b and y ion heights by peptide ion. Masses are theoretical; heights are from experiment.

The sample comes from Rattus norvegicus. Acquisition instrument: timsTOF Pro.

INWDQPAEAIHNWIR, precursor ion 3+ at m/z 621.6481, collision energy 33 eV
BEGIN PEAKS
* 228.134 = 92 = b2
* 288.203 = 28 = y2
* 455.256 = 65 = y7(2+)
* 474.282 = 27 = y3
* 519.778 = 24 = y8(2+)
* 529.241 = 26 = b4
* 588.325 = 33 = y4
* 603.823 = 100 = y10(2+)
* 657.299 = 21 = b5
* 667.852 = 53 = y11(2+)
* 725.365 = 92 = y12(2+)
* 725.384 = 35 = y5
* 818.405 = 39 = y13(2+)
* 838.468 = 50 = y6
* 875.426 = 37 = y14(2+)
* 909.505 = 42 = y7
* 1038.548 = 25 = y8
* 1109.585 = 25 = y9
* 1206.638 = 27 = y10
END PEAKS

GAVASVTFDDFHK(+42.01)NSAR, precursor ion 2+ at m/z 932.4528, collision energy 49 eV
BEGIN PEAKS
* 228.134 = 63 = b3
* 333.188 = 18 = y3
* 386.203 = 71 = b5
* 447.231 = 100 = y4
* 586.320 = 34 = b7
* 617.337 = 32 = y5
* 754.395 = 28 = y6
* 901.464 = 8 = y7
* 963.442 = 44 = b10
* 1016.491 = 65 = y8
* 1131.518 = 18 = y9
* 1247.569 = 37 = b12
* 1278.586 = 46 = y10
* 1379.634 = 71 = y11
* 1478.702 = 35 = y12
* 1689.787 = 34 = b16
END PEAKS

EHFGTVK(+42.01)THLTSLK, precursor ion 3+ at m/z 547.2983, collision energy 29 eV
BEGIN PEAKS
* 267.109 = 36 = b2
* 347.229 = 27 = y3
* 349.713 = 17 = y6(2+)
* 400.237 = 43 = y7(2+)
* 414.177 = 27 = b3
* 421.214 = 49 = b7(2+)
* 448.277 = 23 = y4
* 471.738 = 33 = b8(2+)
* 485.290 = 30 = y8(2+)
* 540.267 = 47 = b9(2+)
* 561.361 = 23 = y5
* 572.246 = 24 = b5
* 585.348 = 32 = y10(2+)
* 596.809 = 23 = b10(2+)
* 613.859 = 76 = y11(2+)
* 647.333 = 18 = b11(2+)
* 687.393 = 100 = y12(2+)
* 690.849 = 23 = b12(2+)
* 698.420 = 38 = y6
* 747.391 = 26 = b13(2+)
* 755.922 = 25 = y13(2+)
* 799.467 = 19 = y7
* 841.420 = 13 = b7
* 942.468 = 27 = b8
* 969.573 = 35 = y8
* 1068.641 = 9 = y9
* 1226.710 = 22 = y11
END PEAKS

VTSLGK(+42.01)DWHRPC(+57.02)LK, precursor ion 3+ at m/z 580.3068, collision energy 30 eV
BEGIN PEAKS
* 260.197 = 15 = y2
* 405.724 = 16 = y6(2+)
* 517.280 = 16 = y4
* 556.277 = 15 = y8(2+)
* 641.330 = 15 = y9(2+)
* 669.840 = 25 = y10(2+)
* 673.381 = 11 = y5
* 726.382 = 23 = y11(2+)
* 769.898 = 100 = y12(2+)
* 796.904 = 9 = b13(2+)
* 810.440 = 10 = y6
* 820.422 = 27 = y13(2+)
* 996.520 = 5 = y7
* 1111.547 = 11 = y8
* 1338.674 = 9 = y10
END PEAKS

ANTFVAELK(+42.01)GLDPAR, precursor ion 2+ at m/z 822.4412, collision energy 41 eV
BEGIN PEAKS
* 246.156 = 19 = y2
* 287.135 = 10 = b3
* 343.209 = 35 = y3
* 434.203 = 47 = b4
* 458.236 = 48 = y4
* 533.272 = 51 = b5
* 571.320 = 37 = y5
* 604.309 = 41 = b6
* 628.341 = 100 = y6
* 733.352 = 37 = b7
* 798.447 = 79 = y7
* 846.436 = 26 = b8
* 911.531 = 49 = y8
* 1016.541 = 19 = b9
* 1040.573 = 19 = y9
* 1073.563 = 21 = b10
* 1111.611 = 32 = y10
* 1186.647 = 4 = b11
* 1210.679 = 35 = y11
* 1301.674 = 11 = b12
* 1357.747 = 4 = y12
END PEAKS